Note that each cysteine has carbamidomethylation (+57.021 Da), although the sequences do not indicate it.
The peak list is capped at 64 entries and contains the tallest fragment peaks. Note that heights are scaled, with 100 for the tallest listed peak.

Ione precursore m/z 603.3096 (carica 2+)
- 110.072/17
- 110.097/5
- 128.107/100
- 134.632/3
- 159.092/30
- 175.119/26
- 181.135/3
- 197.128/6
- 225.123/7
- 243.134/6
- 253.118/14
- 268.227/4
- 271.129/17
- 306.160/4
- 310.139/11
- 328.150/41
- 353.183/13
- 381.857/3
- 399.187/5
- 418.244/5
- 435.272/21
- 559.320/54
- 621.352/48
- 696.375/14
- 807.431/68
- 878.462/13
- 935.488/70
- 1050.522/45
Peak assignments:
128.107: a1
159.092: imm(W)
175.119: y1
243.134: a2
253.118: b2-18
271.129: b2
310.139: b3-18
328.150: b3
399.187: b4
418.244: y3-17
435.272: y3
621.352: y4
807.431: y5
878.462: y6
935.488: y7
1050.522: y8
Peptide matches: {"(ac)-LDGAWWFLR": 0.90}
Calculated mass: 1204.6029 Da
Intensity explained: 79%
Bond coverage: 7 of 8
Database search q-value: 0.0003
Source protein: Tubulointerstitial nephritis antigen-like (TINAGL1, Q9GZM7)
Protein positions: 275-283
Protein's organism: Homo sapiens
Order not fixed by the main ion series: F7-L8

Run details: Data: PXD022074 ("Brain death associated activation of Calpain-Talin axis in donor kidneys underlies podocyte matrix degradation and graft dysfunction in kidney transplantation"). Sample species: Homo sapiens. Recorded for this sample: run type: fraction series; material: kidney cortex biopsy, pooled; fraction: gel slice 13. For digestion, trypsin was used. Acquisition was done on Q Exactive HF.